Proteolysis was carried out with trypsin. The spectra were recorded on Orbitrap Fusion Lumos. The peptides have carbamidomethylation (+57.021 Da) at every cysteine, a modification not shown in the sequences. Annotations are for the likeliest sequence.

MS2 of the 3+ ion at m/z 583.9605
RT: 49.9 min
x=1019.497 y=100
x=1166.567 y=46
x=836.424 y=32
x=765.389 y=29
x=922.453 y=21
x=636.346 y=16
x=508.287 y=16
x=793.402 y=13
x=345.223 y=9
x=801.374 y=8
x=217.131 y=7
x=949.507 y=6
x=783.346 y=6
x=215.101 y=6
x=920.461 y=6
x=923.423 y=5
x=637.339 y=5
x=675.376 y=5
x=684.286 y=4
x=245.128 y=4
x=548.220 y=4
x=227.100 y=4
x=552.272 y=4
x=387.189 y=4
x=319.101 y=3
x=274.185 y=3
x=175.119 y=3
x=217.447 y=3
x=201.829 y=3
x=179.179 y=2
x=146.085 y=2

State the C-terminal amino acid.
R = arginine.

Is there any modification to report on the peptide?
Nope.

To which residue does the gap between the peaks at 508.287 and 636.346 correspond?
The spacing of 128.059 matches glutamine (Q), whose residue mass is 128.059.

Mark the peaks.
y(1) 175.119
b(2) 215.101
y(2) 274.185
y(3) 345.223
b(4) 387.189
y(4) 508.287
y(5) 636.346
y(6) 765.389
b(8)-H2O 783.346
b(8) 801.374
y(7) 836.424
y(8) 949.507

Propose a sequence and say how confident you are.
1. VDATVEGELAEQYAVR | secure, 99%

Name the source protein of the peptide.
Protein disulfide-isomerase (Pdi, P54399), residues 85 to 100.

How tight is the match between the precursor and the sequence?
Error in ppm: +0.9 (calculated m/z 583.9600).

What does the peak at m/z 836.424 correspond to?
At m/z 836.424 the ion is y(7), which denotes the last 7 residues (AEQYAVR), charge 1+.

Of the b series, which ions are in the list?
b2, b4 and b8.